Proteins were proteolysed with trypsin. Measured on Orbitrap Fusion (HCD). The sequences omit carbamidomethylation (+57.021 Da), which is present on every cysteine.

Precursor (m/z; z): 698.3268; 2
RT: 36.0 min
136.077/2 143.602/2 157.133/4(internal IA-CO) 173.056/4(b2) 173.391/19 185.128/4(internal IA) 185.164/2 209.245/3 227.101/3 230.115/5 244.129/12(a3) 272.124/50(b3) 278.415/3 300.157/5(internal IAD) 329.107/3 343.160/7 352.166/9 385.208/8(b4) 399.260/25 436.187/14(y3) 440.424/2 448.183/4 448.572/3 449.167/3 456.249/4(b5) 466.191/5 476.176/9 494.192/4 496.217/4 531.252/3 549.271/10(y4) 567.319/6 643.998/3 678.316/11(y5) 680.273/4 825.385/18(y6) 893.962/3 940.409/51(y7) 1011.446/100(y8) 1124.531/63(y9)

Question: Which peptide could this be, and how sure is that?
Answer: DGVIADFEICEK, almost certain

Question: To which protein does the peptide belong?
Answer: Cell shape-determining protein MreB (mreB1, A0A0D8FY42), residues 74 to 85.